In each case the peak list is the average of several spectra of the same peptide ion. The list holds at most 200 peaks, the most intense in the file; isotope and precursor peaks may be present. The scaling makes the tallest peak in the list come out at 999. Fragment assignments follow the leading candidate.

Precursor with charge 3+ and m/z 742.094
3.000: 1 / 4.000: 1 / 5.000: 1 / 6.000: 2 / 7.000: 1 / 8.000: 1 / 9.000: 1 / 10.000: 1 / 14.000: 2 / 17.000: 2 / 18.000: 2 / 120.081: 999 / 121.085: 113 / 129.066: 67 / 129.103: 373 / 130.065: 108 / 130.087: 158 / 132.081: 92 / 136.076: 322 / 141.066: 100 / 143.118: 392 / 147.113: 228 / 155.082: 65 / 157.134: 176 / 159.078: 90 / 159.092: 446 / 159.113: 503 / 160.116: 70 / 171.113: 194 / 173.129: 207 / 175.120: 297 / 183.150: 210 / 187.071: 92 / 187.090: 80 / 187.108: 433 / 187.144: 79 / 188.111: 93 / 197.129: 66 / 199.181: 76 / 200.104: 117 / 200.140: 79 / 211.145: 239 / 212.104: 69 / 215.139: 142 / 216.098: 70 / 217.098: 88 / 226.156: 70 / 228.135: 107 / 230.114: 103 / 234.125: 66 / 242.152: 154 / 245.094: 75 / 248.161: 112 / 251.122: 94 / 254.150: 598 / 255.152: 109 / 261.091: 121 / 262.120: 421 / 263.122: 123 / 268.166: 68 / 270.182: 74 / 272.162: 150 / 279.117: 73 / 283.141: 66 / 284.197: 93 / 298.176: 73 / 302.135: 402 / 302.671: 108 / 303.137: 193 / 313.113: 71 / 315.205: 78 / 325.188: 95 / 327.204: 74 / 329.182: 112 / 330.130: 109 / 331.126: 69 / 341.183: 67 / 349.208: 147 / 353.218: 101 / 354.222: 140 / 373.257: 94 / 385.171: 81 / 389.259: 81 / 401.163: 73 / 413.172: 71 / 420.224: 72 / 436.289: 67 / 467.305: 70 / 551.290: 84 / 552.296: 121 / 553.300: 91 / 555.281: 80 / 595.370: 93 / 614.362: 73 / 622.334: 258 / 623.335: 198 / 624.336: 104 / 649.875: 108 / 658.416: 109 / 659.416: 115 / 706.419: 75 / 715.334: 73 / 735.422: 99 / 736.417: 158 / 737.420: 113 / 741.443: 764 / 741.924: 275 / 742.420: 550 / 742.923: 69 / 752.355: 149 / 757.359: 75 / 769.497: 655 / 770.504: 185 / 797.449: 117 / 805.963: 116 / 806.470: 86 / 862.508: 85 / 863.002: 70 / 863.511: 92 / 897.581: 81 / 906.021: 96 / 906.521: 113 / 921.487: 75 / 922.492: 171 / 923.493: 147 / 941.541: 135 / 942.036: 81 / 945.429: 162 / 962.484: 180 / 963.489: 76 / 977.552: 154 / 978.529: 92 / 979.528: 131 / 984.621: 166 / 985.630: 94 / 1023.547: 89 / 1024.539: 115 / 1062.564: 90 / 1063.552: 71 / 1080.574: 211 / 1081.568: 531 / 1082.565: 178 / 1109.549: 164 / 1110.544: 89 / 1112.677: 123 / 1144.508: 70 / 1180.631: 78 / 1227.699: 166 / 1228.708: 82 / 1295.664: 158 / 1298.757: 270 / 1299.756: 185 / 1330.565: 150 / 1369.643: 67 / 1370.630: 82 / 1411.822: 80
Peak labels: 141.07 b2-H2O; 159.08 b2; 175.12 y1; 212.10 int. AAS-H2O; 230.11 int. AAS; 254.15 b3-H2O; 255.15 b3-H2O isotope; 272.16 b3; 298.18 int. PVT; 313.11 int. DQS-H2O; 325.19 b4-H2O; 329.18 int. SLQ; 331.13 int. DQS; 373.26 y3; 614.36 b7; 649.88 y12++; 706.42 y13++; 736.42 parent-NH3+++; 769.50 y7; 770.50 y7 isotope; 797.45 y15-NH3++; 805.96 y15++; 806.47 y15++ isotope; 862.51 y16++; 863.00 y16++ isotope; 863.51 y16++ 2nd isotope; 897.58 y8; 906.02 y17++; 906.52 y17++ isotope; 941.54 y18++; 942.04 y18++ isotope; 984.62 y9; 985.63 y9 isotope; 1112.68 y10; 1227.70 y11; 1228.71 y11 isotope; 1298.76 y12; 1299.76 y12 isotope; 1411.82 y13
Peptide candidates:
* GTLAASLQAIADQSKPVTVVVR (0.99)
Elemental formula: C97H170N28O31
Monoisotopic mass: 2223.2587 Da
Explained intensity: 25%
Residues the ladder does not order: G1-T2, Q8-A9, P16-V19

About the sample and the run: Sample from Escherichia coli. Frag. method: HCD.